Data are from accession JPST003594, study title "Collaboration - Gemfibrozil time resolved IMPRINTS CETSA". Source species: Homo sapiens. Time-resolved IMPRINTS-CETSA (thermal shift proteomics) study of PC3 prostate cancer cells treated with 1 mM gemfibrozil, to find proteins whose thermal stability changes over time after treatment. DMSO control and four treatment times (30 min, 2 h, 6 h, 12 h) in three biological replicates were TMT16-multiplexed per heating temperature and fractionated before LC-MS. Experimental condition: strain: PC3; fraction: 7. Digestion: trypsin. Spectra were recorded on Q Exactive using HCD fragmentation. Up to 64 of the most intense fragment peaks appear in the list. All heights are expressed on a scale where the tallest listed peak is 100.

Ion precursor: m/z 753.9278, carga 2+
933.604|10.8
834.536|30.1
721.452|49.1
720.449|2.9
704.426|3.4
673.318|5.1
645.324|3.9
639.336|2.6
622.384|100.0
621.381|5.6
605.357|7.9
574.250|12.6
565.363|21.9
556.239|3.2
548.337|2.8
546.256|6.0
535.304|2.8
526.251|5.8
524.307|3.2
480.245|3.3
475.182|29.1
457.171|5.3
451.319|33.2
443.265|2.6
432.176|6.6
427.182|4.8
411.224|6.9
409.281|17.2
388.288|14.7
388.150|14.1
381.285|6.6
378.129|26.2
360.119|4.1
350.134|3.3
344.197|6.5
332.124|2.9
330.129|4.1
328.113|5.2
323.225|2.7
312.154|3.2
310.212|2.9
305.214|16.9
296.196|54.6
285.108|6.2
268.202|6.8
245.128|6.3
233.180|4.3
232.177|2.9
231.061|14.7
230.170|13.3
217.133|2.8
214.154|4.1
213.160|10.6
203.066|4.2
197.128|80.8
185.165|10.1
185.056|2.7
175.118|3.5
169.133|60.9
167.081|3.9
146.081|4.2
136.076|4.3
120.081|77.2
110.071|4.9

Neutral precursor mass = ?
1505.841 Da, i.e. (m/z − 1.00728) × 2.

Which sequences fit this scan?
1. DDFPVVLVGNK(tmtpro) (99%)

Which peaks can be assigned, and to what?
451.319 y1+ | 565.363 y2+ | 622.384 y3+ | 721.452 y4+ | 834.536 y5+ | 933.604 y6+ | 231.061 b2+ | 378.129 b3+ | 475.182 b4+ | 574.250 b5+ | 673.318 b6+ | 548.337 y2-NH3+ | 605.357 y3-NH3+ | 704.426 y4-NH3+ | 360.119 b3-H2O+ | 457.171 b4-H2O+ | 556.239 b5-H2O+ | 203.066 a2+ | 350.134 a3+ | 546.256 a5+ | 645.324 a6+ | 169.133 internal PV-CO | 185.165 internal VL-CO | 197.128 internal PV | 213.160 internal VL | 217.133 internal FP-CO | 245.128 internal FP | 296.196 internal PVV | 344.197 internal FPV | 409.281 internal PVVL | 443.265 internal FPVV | 120.081 immonium F | 305.214 cleaved tag

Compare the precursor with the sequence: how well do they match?
By calculation the m/z is 753.9280, which means an error of -0.3 ppm.

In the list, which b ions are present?
b2, b3, b4, b5 and b6.

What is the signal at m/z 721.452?
The signal at m/z 721.452 corresponds to y4+, namely the last 4 residues (VGNK), charge 1+.

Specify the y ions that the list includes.
y1, y2, y3, y4, y5 and y6.